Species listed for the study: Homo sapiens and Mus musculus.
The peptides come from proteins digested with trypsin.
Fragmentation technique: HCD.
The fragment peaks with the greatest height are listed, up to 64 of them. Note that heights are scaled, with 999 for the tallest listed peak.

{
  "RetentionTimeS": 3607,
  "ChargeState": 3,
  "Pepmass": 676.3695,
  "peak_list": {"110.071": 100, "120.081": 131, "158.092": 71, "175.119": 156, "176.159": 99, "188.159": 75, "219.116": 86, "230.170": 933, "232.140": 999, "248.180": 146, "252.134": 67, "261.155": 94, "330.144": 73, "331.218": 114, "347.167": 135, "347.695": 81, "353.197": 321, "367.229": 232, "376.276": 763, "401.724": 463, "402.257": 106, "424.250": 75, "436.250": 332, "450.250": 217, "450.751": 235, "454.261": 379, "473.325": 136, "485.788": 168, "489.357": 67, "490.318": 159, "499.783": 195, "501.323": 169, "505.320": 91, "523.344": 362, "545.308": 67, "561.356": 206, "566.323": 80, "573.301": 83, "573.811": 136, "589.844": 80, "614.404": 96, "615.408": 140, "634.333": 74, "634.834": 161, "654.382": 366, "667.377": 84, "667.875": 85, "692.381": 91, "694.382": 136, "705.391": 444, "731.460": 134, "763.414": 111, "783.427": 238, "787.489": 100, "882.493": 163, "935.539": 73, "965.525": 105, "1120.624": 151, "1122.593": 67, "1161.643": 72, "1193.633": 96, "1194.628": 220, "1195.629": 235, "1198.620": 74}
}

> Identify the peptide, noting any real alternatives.
  [+229.1629]-HSPPGPPVM[+15.9949]VEMFK[+229.1629] (0.99)

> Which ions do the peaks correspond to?
110.071 [immonium H] | 120.081 [immonium F] | 230.170 [tag ion] | 252.134 [internal PPG] | 353.197 [b5 2+] | 367.229 [b1] | 376.276 [y1] | 401.724 [b6 2+] | 436.250 [b2-H2O] | 450.250 [b7 2+] | 450.751 [b7 2+ M+1] | 454.261 [b2] | 499.783 [b8 2+] | 523.344 [y2] | 545.308 [internal PPGPPV] | 573.301 [b9 2+] | 654.382 [y3] | 705.391 [b5] | 783.427 [y4] | 882.493 [y5]